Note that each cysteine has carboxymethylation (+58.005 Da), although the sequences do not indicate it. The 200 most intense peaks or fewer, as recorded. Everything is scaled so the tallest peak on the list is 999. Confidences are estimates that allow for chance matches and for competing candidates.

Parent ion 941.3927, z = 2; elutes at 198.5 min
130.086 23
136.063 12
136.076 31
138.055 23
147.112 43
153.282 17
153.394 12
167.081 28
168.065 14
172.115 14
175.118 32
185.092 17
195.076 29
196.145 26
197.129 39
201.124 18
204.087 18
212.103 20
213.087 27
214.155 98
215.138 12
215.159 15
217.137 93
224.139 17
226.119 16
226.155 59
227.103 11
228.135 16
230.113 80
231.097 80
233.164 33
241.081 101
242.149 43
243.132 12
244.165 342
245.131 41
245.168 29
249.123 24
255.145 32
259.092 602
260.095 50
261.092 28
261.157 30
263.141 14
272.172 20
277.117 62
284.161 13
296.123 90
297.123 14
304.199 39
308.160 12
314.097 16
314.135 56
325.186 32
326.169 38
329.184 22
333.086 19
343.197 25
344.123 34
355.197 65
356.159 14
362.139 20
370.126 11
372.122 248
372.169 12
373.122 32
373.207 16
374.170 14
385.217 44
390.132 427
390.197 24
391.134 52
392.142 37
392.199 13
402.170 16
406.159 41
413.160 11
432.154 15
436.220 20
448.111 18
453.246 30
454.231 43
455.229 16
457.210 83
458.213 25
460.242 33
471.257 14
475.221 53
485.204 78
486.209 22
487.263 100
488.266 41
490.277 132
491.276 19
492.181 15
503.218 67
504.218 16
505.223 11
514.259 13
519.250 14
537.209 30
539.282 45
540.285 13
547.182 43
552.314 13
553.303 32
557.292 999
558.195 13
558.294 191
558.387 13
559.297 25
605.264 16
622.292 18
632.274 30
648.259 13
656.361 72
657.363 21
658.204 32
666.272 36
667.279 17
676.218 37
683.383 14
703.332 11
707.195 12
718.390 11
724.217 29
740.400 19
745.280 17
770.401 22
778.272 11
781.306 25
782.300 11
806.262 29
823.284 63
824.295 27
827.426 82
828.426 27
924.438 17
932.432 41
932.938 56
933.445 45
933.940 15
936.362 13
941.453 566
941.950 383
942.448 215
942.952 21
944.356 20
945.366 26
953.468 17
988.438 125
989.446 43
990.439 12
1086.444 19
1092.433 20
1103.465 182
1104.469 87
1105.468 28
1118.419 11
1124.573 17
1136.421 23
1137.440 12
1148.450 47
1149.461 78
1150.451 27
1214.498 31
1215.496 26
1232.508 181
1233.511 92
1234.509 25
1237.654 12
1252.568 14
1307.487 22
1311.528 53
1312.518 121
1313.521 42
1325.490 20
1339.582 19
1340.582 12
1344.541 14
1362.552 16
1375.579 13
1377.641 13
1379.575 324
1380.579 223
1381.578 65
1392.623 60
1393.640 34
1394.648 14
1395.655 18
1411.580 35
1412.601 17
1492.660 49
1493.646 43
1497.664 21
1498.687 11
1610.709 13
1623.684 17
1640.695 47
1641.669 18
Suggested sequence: EEMIFEDCGNVPSEPK (good)
Modified residues: only the fixed ones
Formula: C79H120N18O31S2
Theoretical neutral mass: 1880.7808 Da
Mass error: -5.3 ppm
Explained intensity: 58%
Backbone bonds with an ion: 14 of 15
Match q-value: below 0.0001
From protein: Sodium/potassium-transporting ATPase subunit beta (ATP1B1, A0A5F4W9X4)
Observed mass: 1880.771 Da
Order not shown by the fragments: none
Interpreted peaks:
147.11,y(1)
244.17,y(2)
373.21,y(3)
460.24,y(4)
557.29,y(5)
656.36,y(6)
770.40,y(7)
827.43,y(8)
988.44,y(9)
1103.47,y(10)
1232.51,y(11)
1379.58,y(12)
1492.66,y(13)
259.09,b(2)
390.13,b(3)
503.22,b(4)
1325.49,b(11)
130.09,y(1)-NH3
226.16,y(2)-H2O
355.20,y(3)-H2O
539.28,y(5)-H2O
1086.44,y(10)-NH3
1214.50,y(11)-H2O
1362.55,y(12)-NH3
241.08,b(2)-H2O
372.12,b(3)-H2O
485.20,b(4)-H2O
632.27,b(5)-H2O
1307.49,b(11)-H2O
231.10,a(2)
362.14,a(3)
475.22,a(4)
167.08,internal-PS-H2O
185.09,internal-PS
197.13,internal-VP
217.14,internal-MI-CO
227.10,internal-EP
233.16,internal-IF-CO
245.13,internal-MI
249.12,internal-FE-CO
261.09,internal-EM
261.16,internal-IF
277.12,internal-FE
284.16,internal-VPS
296.12,internal-PSE-H2O
314.14,internal-PSE
333.09,internal-CGN
392.14,internal-FED
392.20,internal-MIF
432.15,internal-CGNV
448.11,internal-DCGN
245.17,y(2) iso1
260.10,b(2) iso1
297.12,internal-PSE-H2O iso1
373.12,b(3)-H2O iso1
391.13,b(3) iso1
486.21,b(4)-H2O iso1
504.22,b(4) iso1
540.29,y(5)-H2O iso1
558.29,y(5) iso1
559.30,y(5) iso2
657.36,y(6) iso1
828.43,y(8) iso1
989.45,y(9) iso1
1104.47,y(10) iso1
1105.47,y(10) iso2
1215.50,y(11)-H2O iso1
1233.51,y(11) iso1
1234.51,y(11) iso2
1380.58,y(12) iso1
1381.58,y(12) iso2

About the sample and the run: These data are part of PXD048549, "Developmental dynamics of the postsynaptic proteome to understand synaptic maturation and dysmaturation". The study's record names Callithrix jacchus and Mus musculus. The sample: health: normal; time: adult; extract: postsynaptic density fraction. Proteins were cut into peptides with trypsin. Instrument: Q Exactive HF-X (fragmentation by HCD).